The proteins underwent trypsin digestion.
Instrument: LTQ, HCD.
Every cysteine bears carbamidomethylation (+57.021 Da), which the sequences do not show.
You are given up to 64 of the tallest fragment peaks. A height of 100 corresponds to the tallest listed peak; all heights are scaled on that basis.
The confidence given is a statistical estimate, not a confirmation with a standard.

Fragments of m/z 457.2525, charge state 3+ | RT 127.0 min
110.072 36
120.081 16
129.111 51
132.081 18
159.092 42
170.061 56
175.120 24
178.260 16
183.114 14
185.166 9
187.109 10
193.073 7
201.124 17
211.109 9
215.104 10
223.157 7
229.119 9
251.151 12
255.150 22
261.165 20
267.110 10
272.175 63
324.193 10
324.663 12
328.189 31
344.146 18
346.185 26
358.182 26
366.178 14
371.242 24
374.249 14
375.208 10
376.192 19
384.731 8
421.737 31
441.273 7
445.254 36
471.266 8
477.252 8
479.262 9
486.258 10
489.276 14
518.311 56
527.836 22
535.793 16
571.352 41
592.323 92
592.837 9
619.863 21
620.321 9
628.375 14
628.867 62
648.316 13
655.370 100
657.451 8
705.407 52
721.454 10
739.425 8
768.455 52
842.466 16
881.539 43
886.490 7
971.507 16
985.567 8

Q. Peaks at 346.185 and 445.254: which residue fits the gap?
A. Gap: 99.069 | Match: valine (V) | Residue mass: 99.068

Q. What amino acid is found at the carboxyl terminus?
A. R (arginine).

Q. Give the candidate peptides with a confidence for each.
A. WIVEHLFVGNR - firm, 99%

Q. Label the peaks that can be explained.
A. 110.072: imm(H) | 120.081: imm(F) | 159.092: imm(W) | 175.120: y1 | 272.175: a2 | 346.185: y3 | 366.178: int(VEH) | 371.242: a3 | 421.737: y7^2 | 445.254: y4 | 477.252: y8-H2O^2 | 479.262: int(IVEH) | 486.258: y8^2 | 535.793: y9^2 | 592.323: y5 | 705.407: y6 | 842.466: y7 | 971.507: y8

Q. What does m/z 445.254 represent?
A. It is y4 at m/z 445.254: the last 4 residues (VGNR), charge 1+.

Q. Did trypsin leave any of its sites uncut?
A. Zero missed sites.

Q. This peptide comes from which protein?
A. Hypothetical conserved protein (RHE_PD00079, Q8KL08), residues 365 to 375.

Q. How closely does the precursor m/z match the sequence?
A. We calculate m/z 457.2507, so the error is +3.9 ppm.